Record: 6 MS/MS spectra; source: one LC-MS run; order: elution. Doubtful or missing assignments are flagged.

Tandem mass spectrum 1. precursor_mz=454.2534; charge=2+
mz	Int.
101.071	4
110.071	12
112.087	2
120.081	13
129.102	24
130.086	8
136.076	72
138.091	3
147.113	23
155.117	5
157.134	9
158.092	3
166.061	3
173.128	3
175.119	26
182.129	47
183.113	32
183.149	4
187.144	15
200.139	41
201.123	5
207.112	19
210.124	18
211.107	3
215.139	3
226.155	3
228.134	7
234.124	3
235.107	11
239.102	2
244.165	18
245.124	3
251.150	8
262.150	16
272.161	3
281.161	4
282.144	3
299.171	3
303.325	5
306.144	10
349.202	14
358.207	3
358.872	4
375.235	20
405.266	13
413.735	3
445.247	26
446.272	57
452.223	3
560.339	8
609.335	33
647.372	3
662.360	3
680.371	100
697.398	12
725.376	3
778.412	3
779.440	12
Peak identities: 101.07 a1, 112.09 Imm-R-NH3, 120.08 Imm-F, 158.09 y1-NH3, 173.13 int. IS-CO, 175.12 y1, 183.11 int. IS-H2O, 200.14 a2, 201.12 int. IS, 207.11 int. SF-CO, 210.12 b2-H2O, 211.11 b2-NH3, 228.13 b2, 235.11 int. SF, 245.12 y2-NH3, 262.15 y2, 281.16 b3-H2O, 282.14 b3-NH3, 299.17 b3, 306.14 int. ASF, 358.21 y3-NH3, 375.24 y3, 445.25 precursor-H2O++, 609.34 y5, 662.36 y6-H2O, 680.37 y6, 779.44 y7
Rank 1: QVASFISR, probability 90%
Share of listed intensity explained: 52%

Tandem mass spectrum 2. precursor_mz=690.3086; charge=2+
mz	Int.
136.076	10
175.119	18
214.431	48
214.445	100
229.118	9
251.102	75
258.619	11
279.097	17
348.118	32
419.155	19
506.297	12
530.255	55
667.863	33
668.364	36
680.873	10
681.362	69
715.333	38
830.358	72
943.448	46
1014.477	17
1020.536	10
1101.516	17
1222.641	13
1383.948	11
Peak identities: 136.08 Imm-Y, 175.12 y1, 229.12 int. ID, 251.10 a2, 279.10 b2, 419.16 b4-H2O, 530.26 y4, 715.33 y6, 830.36 y7, 943.45 y8, 1101.52 y10
Rank 1: DYASIDNAPEER, probability 60%; or DYSAIDNAPEER, probability 40%
The peaks leave doubt about the order of one residue pair.

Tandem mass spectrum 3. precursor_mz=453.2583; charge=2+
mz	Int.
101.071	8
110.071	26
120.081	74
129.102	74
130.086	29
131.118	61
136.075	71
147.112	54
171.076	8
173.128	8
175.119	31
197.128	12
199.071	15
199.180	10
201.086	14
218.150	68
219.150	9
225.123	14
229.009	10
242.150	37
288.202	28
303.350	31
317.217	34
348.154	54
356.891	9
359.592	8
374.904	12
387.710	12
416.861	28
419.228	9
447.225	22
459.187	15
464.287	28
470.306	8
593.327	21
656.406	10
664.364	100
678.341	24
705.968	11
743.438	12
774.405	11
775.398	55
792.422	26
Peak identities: 101.07 Imm-Q, 120.08 Imm-F, 129.10 y1-H2O, 130.09 y1-NH3, 147.11 y1, 201.09 int. AE, 218.15 y2, 225.12 b2-NH3, 242.15 b2, 317.22 y3, 348.15 int. AEF, 387.71 y7-H2O++, 447.23 int. AEFV, 464.29 y4, 593.33 y5, 664.36 y6, 774.41 y7-H2O, 775.40 y7-NH3, 792.42 y7
Rank 1: IQAEFVAK, probability 99%
Share of listed intensity explained: 61%

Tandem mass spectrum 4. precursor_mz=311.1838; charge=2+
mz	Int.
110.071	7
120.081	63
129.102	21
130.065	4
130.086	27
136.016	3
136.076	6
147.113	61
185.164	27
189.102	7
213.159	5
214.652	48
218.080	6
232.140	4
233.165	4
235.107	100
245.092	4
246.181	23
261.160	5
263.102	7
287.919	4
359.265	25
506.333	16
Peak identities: nothing assigned
Rank 1: no confident match

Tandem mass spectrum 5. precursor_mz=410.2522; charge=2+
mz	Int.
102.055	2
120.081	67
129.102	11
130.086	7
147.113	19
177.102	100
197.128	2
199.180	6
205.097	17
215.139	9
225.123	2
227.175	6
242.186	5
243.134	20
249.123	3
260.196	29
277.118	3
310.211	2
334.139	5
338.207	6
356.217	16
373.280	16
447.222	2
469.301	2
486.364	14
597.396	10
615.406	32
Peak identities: nothing assigned
Rank 1: no confident match

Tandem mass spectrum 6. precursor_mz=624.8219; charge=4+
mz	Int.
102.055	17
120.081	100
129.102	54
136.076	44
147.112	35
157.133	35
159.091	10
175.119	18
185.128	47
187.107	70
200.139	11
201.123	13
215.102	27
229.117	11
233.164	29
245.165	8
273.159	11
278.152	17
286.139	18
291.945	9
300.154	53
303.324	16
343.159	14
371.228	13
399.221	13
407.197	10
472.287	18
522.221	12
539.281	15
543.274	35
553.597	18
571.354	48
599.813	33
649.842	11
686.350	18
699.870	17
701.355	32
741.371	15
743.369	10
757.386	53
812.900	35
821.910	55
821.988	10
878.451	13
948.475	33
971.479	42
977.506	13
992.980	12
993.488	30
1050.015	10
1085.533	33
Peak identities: 102.06 Imm-E, 129.10 y1-H2O, 147.11 y1, 157.13 a2, 185.13 b2, 278.15 y2, 300.15 b3, 371.23 a4, 399.22 b4, 407.20 y3, 522.22 y4, 741.37 b7, 878.45 y15++, 992.98 y17++
Rank 1: IADVLDNVEDAELHAKIKDEMK, probability 90%
Share of listed intensity explained: 26%

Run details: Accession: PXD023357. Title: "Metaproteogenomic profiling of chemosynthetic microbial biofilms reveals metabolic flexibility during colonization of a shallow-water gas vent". Experimental condition: organism: microbial mat metagenome (Epsilon- and Gammaproteobacteria); material: filamentous microbial biofilm; setting: shallow-water marine gas vent, about 3 m depth; extract: total protein, Laemmli buffer and urea, in-gel trypsin digest; method: label-free nanoLC-MS/MS, C18, Q Exactive HF, data-dependent acquisition. The peptides result from digestion with trypsin.